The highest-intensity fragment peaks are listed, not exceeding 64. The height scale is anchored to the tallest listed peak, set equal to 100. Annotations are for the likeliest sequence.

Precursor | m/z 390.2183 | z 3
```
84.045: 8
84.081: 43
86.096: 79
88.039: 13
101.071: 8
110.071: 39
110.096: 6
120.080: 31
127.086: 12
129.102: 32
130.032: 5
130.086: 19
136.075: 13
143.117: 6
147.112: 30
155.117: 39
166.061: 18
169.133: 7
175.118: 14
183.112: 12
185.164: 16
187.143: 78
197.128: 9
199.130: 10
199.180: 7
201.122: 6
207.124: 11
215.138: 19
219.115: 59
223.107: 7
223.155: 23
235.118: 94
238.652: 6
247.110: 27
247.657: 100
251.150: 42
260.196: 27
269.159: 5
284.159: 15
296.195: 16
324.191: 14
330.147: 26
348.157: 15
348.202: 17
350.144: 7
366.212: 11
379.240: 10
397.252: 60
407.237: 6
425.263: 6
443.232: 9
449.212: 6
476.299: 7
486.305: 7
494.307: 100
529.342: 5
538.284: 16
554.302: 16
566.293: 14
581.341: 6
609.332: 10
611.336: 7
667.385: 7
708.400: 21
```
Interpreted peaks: 84.081 -> imm. K-NH3, 86.096 -> imm. L/I, 88.039 -> imm. D, 110.071 -> imm. H, 129.102 -> y1-H2O, 130.086 -> y1-NH3, 147.112 -> y1, 183.112 -> b2-CH4SO, 187.143 -> TI-CO internal, 197.128 -> TI-H2O internal, 199.130 -> y3 2+, 201.122 -> VT internal, 207.124 -> PH-CO internal, 215.138 -> TI internal, 219.115 -> a2, 223.155 -> HL-CO internal, 235.118 -> PH internal, 247.110 -> b2, 247.657 -> y4 2+, 251.150 -> HL internal, 260.196 -> y2, 284.159 -> b3-CH4SO, 330.147 -> b3-H2O, 348.157 -> b3, 348.202 -> PHL internal, 350.144 -> DPH internal, 397.252 -> y3, 443.232 -> b4-H2O, 449.212 -> VDPH internal, 476.299 -> y4-H2O, 494.307 -> y4, 609.332 -> y5, 611.336 -> b6-CH4SO, 708.400 -> y6
Proposed sequence: M[Oxidation]VTIVDPHLK, high, 99%
Formula: C52H89N13O15S
Monoisotopic mass: 1167.6322 Da
Precursor error: +0.8 ppm
Share of listed intensity explained: 76%
Cleavages seen: 8 of 9
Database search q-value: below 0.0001
Precursor neutral mass: 1167.633 Da

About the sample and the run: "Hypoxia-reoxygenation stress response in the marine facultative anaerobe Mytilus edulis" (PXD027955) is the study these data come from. The sample analysed here came from Mytilus edulis. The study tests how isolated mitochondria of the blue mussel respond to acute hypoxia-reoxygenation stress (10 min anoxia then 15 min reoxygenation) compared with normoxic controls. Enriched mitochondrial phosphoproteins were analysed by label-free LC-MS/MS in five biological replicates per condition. Sample conditions: material: digestive gland mitochondria; extract: phosphoprotein enrichment; treatment: normoxic control. Protease used: trypsin. Analysis was carried out on Q Exactive.